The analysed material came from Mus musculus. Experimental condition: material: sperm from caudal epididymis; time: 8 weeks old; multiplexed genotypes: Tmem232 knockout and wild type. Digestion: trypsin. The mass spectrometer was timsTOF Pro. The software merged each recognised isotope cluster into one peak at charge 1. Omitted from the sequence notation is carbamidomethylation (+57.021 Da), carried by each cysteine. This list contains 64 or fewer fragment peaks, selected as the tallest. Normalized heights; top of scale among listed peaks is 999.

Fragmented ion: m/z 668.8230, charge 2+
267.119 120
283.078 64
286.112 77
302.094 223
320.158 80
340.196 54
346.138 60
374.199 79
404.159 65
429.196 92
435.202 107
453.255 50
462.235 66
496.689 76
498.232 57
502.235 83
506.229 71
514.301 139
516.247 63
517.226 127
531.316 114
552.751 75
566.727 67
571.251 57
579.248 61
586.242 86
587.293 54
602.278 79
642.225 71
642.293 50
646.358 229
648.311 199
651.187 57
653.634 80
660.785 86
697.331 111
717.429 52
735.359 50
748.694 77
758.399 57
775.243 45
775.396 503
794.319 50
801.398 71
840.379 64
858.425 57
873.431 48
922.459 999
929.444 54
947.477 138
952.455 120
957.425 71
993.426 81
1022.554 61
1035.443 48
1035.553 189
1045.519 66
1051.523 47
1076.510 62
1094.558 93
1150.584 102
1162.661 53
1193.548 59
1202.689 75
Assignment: GEDLFEDSGVIR (confidence 99%)
Mods: none
Molecular formula: C57H89N15O22
Calculated monoisotopic mass: 1335.6307 Da
Share of listed intensity explained: 38%
Bonds covered: 6 of 11
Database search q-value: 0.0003
Protein match: Peptidyl-prolyl cis-trans isomerase FKBP5 (Fkbp5, Q64378)
Location: 139-150
Stretches of unproven order: G1-E2, S8-R12
Fragment matches: 302.09 -> b3; 514.30 -> y5-NH3; 531.32 -> y5; 646.36 -> y6; 775.40 -> y7; 922.46 -> y8; 1035.55 -> y9; 1150.58 -> y10